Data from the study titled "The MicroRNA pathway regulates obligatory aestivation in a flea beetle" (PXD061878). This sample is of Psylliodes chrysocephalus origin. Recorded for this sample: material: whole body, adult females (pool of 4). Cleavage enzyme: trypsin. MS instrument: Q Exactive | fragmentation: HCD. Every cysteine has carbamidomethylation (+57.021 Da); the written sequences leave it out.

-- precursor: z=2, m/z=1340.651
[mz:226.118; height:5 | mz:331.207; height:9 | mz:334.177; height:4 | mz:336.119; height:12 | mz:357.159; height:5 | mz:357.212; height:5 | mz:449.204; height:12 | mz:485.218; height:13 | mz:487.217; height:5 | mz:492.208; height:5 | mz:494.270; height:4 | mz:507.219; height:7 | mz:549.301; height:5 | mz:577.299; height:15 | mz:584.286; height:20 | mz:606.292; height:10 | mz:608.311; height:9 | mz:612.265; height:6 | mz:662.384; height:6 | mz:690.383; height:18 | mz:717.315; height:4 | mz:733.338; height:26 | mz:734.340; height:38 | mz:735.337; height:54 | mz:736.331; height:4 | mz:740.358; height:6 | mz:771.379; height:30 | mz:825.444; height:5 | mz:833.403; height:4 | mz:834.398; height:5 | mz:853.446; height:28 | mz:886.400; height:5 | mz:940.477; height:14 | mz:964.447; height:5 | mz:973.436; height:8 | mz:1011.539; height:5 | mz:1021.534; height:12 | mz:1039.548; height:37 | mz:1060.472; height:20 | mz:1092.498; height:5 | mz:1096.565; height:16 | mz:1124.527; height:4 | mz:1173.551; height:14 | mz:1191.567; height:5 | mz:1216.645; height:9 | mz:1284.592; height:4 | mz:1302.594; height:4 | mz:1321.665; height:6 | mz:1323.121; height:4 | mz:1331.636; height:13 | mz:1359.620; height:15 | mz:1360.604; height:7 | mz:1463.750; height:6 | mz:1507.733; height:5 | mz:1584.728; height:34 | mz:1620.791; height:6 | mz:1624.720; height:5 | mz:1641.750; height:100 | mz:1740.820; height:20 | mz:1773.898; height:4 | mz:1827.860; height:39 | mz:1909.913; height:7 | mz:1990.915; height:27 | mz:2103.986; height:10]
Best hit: LKDGYLYSVGPQGEISSDYNYGVR, 0.99
Mods: none | Intensity explained: 74% | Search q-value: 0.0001 | Taxon: Psylliodes chrysocephalus | Observed mass: 2679.287 Da | Order not shown by the fragments: L1-D3, G4-Y5, P11-Q12, G22-R24
Ion assignments: int PQ (226.118); y3 (331.207); int GYL (334.177); int DGY (336.119); b3 (357.212); int DGYL (449.204); y4 (494.270); a5 (549.301); b5 (577.299); y5 (608.311); a6 (662.384); b6 (690.383); y13-H2O++ (735.337); y6 (771.379); a7 (825.444); b7 (853.446); y7 (886.400); b8 (940.477); y8 (973.436); b9-H2O (1021.534); b9 (1039.548); y9 (1060.472); b10 (1096.565); y10 (1173.551); y11-H2O (1284.592); y11 (1302.594); b12 (1321.665); precursor-H2O++ (1331.636); y12 (1359.620); b14 (1507.733); y14 (1584.728); y15-NH3 (1624.720); y15 (1641.750); y16 (1740.820); y17 (1827.860); b18 (1909.913); y18 (1990.915); y19 (2103.986)